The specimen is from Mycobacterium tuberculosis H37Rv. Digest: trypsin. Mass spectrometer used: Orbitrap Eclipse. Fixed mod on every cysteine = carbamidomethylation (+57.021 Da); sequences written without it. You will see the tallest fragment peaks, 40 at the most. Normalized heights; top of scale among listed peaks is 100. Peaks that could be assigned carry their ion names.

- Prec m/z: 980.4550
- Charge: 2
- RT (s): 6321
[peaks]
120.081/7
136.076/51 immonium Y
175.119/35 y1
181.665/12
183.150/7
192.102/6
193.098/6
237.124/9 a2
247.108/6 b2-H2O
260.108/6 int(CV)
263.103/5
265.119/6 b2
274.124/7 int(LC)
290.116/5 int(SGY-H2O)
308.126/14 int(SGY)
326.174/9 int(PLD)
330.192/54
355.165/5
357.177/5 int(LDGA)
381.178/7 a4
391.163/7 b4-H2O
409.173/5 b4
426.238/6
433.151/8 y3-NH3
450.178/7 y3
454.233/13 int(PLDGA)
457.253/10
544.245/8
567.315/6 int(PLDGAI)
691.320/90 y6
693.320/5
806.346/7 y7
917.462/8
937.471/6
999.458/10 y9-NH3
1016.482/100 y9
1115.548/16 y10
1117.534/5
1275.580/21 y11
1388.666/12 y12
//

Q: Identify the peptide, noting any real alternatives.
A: {"YTSGYLCVPLDGAICDR": 0.99}

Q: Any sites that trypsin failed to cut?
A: None present.